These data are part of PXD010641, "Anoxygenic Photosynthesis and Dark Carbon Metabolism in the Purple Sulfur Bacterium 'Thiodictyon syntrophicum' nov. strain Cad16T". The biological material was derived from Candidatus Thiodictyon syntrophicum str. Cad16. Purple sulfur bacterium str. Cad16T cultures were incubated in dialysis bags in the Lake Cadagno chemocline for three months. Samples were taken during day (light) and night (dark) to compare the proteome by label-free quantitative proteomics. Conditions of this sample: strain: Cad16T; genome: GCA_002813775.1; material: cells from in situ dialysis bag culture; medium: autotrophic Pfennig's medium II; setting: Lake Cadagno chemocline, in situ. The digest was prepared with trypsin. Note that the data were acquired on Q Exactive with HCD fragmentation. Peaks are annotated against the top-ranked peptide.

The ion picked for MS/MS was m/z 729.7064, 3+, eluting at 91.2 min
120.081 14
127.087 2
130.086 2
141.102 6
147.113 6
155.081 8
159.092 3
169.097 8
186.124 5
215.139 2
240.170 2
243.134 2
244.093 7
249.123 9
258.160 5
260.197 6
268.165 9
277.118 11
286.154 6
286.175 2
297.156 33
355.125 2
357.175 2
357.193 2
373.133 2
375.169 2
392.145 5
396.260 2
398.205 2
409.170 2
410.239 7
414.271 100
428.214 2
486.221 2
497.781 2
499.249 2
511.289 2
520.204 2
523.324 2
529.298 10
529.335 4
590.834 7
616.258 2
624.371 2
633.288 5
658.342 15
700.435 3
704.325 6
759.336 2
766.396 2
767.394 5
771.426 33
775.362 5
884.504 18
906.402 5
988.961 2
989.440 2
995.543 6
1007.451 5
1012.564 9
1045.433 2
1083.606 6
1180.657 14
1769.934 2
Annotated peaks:
120.081: imm. F
127.087: internal PG-28
130.086: y1-17
141.102: internal PA-28
147.113: y1
155.081: internal PG
169.097: internal PA
215.139: internal IE-28
243.134: internal IE
244.093: internal DQ
249.123: a2
260.197: y2
268.165: internal PGL
277.118: b2
297.156: internal PAQ
355.125: internal EDQ-18
357.175: internal DQL
373.133: internal EDQ
375.169: internal AAMT
392.145: b3
396.260: y4-18
398.205: internal TPAQ
410.239: internal PAQI
414.271: y4
428.214: internal DQLA
486.221: internal EDQL
497.781: y9-18^2+
511.289: y5-18
520.204: b4
523.324: internal PAQII
529.298: y5
590.834: y11^2+
616.258: b5-17
633.288: b5
658.342: y6
704.325: b6
771.426: y7
775.362: b7
884.504: y8
906.402: b8
989.440: b9-18
995.543: y9-17
1007.451: b9
1012.564: y9
1083.606: y10
1180.657: y11
Best candidate: FEDQLAAMTPAQIIEDPGLK
Confidence: 0.99
Elemental formula: C97H155N23O32S; Monoisotopic mass: 2186.0929 Da; Intensity explained: 89%; Bonds covered: 17 of 19; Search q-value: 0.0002; Source protein: Cbb3-type cytochrome c oxidase subunit (THSYN_08775, A0A2K8U651); Position in protein: 86-105; Species: Candidatus Thiodictyon; Neutral mass: 2186.097 Da; Residues the ladder does not order: F1-E2, P17-G18